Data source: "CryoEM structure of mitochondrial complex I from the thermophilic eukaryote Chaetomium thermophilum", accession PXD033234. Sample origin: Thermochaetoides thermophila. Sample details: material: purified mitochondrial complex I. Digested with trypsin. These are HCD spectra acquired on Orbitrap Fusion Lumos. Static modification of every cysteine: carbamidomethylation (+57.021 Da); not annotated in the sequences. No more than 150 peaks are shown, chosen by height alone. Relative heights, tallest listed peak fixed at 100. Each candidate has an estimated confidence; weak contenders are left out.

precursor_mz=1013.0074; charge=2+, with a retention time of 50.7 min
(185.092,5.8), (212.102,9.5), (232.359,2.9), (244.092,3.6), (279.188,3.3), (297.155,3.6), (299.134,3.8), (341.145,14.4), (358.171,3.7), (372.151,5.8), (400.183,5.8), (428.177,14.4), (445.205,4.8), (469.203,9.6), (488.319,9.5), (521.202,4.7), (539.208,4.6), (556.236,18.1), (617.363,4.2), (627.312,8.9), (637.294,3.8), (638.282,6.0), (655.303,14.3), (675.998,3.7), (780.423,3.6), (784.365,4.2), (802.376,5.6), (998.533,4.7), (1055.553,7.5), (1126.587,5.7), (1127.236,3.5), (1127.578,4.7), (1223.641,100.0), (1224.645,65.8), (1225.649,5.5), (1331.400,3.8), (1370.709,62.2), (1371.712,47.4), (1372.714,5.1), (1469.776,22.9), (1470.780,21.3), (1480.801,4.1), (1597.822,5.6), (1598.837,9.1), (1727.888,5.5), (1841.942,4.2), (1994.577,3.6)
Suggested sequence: SPNEQVFPAGAFYESILR
ID confidence: 99%
Alternative assignments: -
Mods: none | Chemical formula: C93H137N23O28 | Mass error: -0.0 ppm | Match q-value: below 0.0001 | From protein: Oxidoreductase-like domain-containing protein (CTHT_0044890, G0S982) | Residues: 34-51
Peak assignments: y4 (488.32); y5 (617.36); y6 (780.42); y8 (998.53); y9 (1055.55); y10 (1126.59); y11 (1223.64); y12 (1370.71); y13 (1469.78); y14 (1597.82); b2 (185.09); b3 (299.13); b4 (428.18); b5 (556.24); b6 (655.30); b7 (802.38); b5-NH3 (539.21); b6-H2O (637.29); b6-NH3 (638.28); b7-H2O (784.37); a4 (400.18); a6 (627.31); int(PN) (212.10); int(NE) (244.09); int(PAGA) (297.16); int(PNE) (341.15); int(NEQ) (372.15); int(PNEQ) (469.20); y11 isotope (1224.65); y11 2nd isotope (1225.65); y12 isotope (1371.71); y12 2nd isotope (1372.71); y13 isotope (1470.78); y14 isotope (1598.84)